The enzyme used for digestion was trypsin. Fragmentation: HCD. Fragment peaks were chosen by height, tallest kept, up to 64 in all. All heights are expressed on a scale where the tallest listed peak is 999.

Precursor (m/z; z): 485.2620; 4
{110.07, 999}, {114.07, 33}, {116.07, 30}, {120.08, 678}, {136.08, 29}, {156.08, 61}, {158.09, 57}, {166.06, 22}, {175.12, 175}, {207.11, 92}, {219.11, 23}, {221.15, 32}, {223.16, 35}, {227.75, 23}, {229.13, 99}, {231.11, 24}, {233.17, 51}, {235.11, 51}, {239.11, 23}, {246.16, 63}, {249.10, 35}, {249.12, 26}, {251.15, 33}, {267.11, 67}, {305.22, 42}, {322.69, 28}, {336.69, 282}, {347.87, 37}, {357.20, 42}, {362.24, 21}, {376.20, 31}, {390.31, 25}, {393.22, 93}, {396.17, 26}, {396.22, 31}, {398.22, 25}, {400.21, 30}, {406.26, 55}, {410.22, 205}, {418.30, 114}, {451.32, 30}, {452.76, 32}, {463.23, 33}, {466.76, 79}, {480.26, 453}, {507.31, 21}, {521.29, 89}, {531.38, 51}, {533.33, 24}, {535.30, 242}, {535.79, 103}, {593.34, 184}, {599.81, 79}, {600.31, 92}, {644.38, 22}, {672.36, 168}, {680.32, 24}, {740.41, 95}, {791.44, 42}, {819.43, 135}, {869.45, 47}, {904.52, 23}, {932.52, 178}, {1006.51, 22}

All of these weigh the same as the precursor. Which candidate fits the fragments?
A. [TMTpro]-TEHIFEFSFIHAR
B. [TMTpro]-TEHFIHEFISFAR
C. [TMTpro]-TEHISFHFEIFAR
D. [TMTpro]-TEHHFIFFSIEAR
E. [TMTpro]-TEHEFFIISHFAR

[TMTpro]-TEHFIHEFISFAR, choice B. How many b and y ions does each candidate match? 10 for A, 19 for B, 7 for C, 8 for D and 7 for E.

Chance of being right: 0.99
Interpreted peaks: 110.07 [immonium H], 120.08 [immonium F], 158.09 [y1-NH3], 175.12 [y1], 207.11 [internal SF-CO], 219.11 [internal FA], 223.16 [internal IH-CO], 229.13 [y2-NH3], 235.11 [internal SF], 239.11 [internal EH-CO], 246.16 [y2], 249.10 [internal EH-H2O], 251.15 [internal IH], 267.11 [internal EH], 305.22 [cleaved tag], 336.69 [b3++], 357.20 [b6+++], 376.20 [y3-NH3], 393.22 [y3], 398.22 [internal HFI], 400.21 [b7+++], 406.26 [b1], 410.22 [b4++], 463.23 [y4-NH3], 466.76 [b5++], 480.26 [y4], 507.31 [a2], 535.30 [b2], 593.34 [y5], 599.81 [b7++], 600.31 [b7++ M+1], 644.38 [a3], 672.36 [b3], 740.41 [y6], 791.44 [a4], 819.43 [b4], 869.45 [y7], 904.52 [a5], 932.52 [b5], 1006.51 [y8]